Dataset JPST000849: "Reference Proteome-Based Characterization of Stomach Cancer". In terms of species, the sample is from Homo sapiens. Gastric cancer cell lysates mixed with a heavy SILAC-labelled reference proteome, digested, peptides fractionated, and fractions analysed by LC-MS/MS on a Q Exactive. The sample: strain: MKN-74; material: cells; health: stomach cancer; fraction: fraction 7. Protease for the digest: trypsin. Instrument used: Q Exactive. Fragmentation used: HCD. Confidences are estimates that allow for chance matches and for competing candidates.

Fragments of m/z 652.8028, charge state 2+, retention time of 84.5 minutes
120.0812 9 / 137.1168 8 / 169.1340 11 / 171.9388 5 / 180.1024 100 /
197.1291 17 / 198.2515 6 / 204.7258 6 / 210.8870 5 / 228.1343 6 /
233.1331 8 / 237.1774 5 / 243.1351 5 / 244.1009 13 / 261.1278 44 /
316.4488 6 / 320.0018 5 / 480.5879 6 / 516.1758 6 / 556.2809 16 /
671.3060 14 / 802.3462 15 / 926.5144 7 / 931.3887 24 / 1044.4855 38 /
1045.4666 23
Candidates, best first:
1. LM[Oxidation]IEMDGTENK[Label:13C(6)15N(2)], 99%
Modifications: oxidation on M2 and a heavy SILAC label on K11 | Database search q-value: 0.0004 | Precursor neutral mass: 1303.591 Da | Stretches of unproven order: L1-M2, G7-K11
Annotated peaks:
261.13	b2
931.39	y8
197.13	b2-64
556.28	y5
802.35	y7
671.31	y6
137.12	y1-18
233.13	a2